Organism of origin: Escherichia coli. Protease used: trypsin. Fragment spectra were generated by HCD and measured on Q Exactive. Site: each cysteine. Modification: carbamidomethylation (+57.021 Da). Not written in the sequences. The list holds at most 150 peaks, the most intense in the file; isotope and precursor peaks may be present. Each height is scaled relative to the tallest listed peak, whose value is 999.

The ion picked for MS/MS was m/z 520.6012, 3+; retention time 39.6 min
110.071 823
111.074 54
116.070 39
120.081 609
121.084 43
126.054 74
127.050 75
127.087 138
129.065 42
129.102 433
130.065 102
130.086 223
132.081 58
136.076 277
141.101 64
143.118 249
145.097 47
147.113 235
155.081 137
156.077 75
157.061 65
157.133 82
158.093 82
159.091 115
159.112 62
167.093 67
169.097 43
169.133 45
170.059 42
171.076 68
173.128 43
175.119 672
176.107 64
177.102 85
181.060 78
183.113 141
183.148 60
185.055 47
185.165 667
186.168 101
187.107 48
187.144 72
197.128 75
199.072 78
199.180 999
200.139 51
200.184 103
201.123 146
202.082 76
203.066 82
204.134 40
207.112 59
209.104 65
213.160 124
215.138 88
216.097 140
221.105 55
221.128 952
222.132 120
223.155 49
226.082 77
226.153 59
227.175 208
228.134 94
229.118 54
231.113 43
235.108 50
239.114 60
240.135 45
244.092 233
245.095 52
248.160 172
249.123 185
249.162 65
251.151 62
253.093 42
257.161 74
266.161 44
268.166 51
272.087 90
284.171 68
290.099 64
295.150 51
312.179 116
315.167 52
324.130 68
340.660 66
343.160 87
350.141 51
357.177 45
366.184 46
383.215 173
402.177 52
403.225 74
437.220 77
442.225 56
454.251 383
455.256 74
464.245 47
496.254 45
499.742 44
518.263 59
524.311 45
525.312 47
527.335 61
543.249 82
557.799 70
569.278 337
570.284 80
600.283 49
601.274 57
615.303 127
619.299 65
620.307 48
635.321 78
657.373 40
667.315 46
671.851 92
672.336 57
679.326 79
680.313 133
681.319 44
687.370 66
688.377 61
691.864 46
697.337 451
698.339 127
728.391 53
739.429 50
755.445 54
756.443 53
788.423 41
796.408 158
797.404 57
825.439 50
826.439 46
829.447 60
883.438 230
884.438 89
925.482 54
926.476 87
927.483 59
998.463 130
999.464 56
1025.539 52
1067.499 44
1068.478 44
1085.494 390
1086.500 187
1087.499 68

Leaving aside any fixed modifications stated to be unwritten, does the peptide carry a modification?
No modifications to list.

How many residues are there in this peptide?
Residues: 14.

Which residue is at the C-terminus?
R (arginine).

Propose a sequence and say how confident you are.
LITFSDSVQDAAHR - 0.99

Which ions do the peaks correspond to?
199.180 a2, 221.128 int TF-28, 110.071 imm H, 175.119 y1, 120.081 imm F, 697.337 y6, 1085.494 y10, 454.251 y4, 569.278 y5, 244.092 int QD, 883.438 y8, 227.175 b2, 1086.500 y10 13C, 249.123 int TF, 383.215 y3, 796.408 y7, 216.097 int QD-28, 680.313 y6-17, 998.463 y9, 698.339 y6 13C, 222.132 int TF-28 13C, 312.179 y2, 200.184 a2 13C, 228.134 int VQ, 272.087 int SDS-18, 884.438 y8 13C, 215.138 int IT, 343.160 int VQD, 543.249 y10^2+, 158.093 y1-17, 203.066 int SD, 570.284 y5 13C, 679.326 y6-18, 437.220 y4-17, 197.128 int IT-18, 455.256 y4 13C, 187.144 int IT-28, 1087.499 y10 13C2, 340.660 y6-17^2+, 209.104 int AH, 290.099 int SDS, 159.112 int SV-28, 207.112 int FS-28, 797.404 y7 13C, 442.225 y8^2+, 999.464 y9 13C, 111.074 imm H 13C, 245.095 int QD 13C, 315.167 int SVQ, 200.139 int VQ-28, 295.150 y2-17, 235.108 int FS, 187.107 int SV, 185.055 int SD-18, 366.184 y3-17, 667.315 y12^2+, 681.319 y6-17 13C, 1068.478 y10-17, 121.084 imm F 13C, 231.113 int TF-18, 169.097 int SV-18

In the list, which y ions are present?
y1, y2, y3, y4, y5, y6, y7, y8, y9, y10 and y12.